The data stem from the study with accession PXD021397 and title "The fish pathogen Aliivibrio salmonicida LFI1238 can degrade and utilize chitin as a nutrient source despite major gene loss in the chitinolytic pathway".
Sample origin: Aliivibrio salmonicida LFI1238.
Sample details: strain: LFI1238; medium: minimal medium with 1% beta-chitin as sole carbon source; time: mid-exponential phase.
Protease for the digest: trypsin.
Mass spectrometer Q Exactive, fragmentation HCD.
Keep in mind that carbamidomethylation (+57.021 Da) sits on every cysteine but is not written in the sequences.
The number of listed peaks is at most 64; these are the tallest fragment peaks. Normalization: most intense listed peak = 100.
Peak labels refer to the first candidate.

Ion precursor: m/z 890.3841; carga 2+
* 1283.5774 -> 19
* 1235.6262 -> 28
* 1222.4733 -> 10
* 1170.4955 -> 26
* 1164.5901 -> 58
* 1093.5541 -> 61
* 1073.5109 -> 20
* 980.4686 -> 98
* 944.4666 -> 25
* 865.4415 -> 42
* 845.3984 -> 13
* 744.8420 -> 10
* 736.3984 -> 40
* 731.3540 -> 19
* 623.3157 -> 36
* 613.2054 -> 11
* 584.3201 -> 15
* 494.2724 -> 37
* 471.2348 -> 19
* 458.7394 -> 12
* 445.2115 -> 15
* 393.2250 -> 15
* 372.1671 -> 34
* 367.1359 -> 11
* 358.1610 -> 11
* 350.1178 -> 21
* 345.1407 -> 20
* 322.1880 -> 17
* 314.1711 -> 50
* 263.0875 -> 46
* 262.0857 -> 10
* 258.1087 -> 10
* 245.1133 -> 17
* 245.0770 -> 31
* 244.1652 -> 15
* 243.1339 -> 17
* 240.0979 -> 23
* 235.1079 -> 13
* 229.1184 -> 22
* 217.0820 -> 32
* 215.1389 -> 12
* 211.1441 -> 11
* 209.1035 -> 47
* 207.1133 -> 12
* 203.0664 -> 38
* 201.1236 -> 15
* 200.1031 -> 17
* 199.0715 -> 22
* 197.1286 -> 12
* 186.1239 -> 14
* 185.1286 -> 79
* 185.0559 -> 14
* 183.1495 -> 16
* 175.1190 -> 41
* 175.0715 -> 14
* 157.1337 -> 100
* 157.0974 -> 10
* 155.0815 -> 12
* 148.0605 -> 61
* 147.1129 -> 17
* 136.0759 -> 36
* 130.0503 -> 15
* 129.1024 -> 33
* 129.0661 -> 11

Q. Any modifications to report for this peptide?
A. None.

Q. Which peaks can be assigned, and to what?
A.
y1 148.0605
y2 263.0875
y3 350.1178
y11 1222.4733
b2 185.1286
b3 314.1711
b4 445.2115
b11 1170.4955
b12 1283.5774
y1-H2O 130.0503
y2-H2O 245.0770
a2 157.1337
int(HGGD) 367.1359

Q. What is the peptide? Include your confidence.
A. ALEMIDMHGGDLFSDE
Reliability: 99%

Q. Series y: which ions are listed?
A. y1, y2, y3 and y11.